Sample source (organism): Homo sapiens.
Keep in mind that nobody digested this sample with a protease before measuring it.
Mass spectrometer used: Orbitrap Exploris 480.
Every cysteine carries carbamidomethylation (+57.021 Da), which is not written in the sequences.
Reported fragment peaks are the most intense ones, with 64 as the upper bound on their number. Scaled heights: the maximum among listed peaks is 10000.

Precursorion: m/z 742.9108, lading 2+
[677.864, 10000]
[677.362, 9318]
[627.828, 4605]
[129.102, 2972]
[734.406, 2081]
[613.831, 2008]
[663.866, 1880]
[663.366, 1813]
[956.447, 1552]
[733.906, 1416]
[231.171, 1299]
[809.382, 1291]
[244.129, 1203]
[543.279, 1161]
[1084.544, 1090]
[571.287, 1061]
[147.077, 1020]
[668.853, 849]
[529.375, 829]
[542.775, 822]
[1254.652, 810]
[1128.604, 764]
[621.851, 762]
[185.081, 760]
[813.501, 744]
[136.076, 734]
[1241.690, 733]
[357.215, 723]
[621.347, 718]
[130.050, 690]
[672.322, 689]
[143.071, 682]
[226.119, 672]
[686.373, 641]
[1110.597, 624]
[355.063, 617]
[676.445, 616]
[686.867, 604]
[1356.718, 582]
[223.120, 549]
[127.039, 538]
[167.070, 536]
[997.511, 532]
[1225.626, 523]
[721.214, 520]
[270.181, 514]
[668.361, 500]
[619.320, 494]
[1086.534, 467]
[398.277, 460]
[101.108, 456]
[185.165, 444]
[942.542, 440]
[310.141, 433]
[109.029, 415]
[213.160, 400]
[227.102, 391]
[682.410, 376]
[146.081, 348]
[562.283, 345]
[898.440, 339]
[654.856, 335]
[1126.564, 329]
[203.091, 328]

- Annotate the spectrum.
  - b12(2+)+i, 677.864
- b12(2+), 677.362
- b11(2+), 627.828
- precursor-H2O(2+)+i, 734.406
- b8, 956.447
- precursor-H2O(2+), 733.906
- y2, 231.171
- b7, 809.382
- b2, 244.129
- b5, 543.279
- b9, 1084.544
- b10(2+), 571.287
- b12-NH3(2+), 668.853
- y5, 529.375
- b9(2+), 542.775
- b11, 1254.652
- y10, 1128.604
- y11(2+)+i, 621.851
- y7, 813.501
- y11, 1241.690
- b3, 357.215
- y11(2+), 621.347
- b6, 672.322
- b2-H2O, 226.119
- y10-H2O, 1110.597
- y6, 676.445
- y12, 1356.718
- internal GLV, 270.181
- b12-H2O(2+), 668.361
- b11-NH3(2+), 619.320
- internal KGLV, 398.277
- a1, 101.108
- y8, 942.542
- y2-H2O, 213.160
- b2-NH3, 227.102
- b10-H2O(2+), 562.283

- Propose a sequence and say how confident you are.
  KDLGEEHFKGLVL
Confidence: 0.99